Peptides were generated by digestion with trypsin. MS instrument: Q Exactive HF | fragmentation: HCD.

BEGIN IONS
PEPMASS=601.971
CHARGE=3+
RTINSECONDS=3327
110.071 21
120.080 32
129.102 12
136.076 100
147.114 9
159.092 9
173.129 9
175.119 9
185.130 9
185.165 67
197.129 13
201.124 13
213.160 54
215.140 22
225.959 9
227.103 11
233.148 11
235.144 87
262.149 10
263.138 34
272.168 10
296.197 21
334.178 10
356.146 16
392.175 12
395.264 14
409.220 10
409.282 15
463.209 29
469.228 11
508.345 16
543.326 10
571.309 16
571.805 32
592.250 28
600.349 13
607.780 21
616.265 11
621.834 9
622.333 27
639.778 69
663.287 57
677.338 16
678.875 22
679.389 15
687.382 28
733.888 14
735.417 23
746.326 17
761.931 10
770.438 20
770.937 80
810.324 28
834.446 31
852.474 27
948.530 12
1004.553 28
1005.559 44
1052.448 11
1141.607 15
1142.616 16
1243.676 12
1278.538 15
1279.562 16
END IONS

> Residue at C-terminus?
The residue is arginine (R).

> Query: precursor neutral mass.
1802.891 Da. Working: subtract the proton mass 1.00728 from the m/z, then multiply by 3.

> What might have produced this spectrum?
1. IVLTVPEELM(+15.99)AEAC(+57.02)GR (0.99)

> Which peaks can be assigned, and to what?
y1 at 175.119; y3 at 392.175; y4 at 463.209; y5 at 592.250; y6 at 663.287; y7 at 810.324; y9 at 1052.448; y11 at 1278.538; y11^2 at 639.778; b2 at 213.160; b10 at 1141.607; y7-CH4SO at 746.326; y11-CH4SO^2 at 607.780; b4-H2O at 409.282; b5-H2O at 508.345; a2 at 185.165; int PEE at 356.146; int PEEL at 469.228; int PEELM(+15.99) at 616.265; b10 isotope at 1142.616
Probably co-isolated: VYAILTHGIFSGPAISR, charge 3, m/z 601.34; its peaks: y2 at 262.149; b2 at 263.138; b3 at 334.178; y5 at 543.326; y6 at 600.349; y7 at 687.382; y8 at 834.446; y10 at 1004.553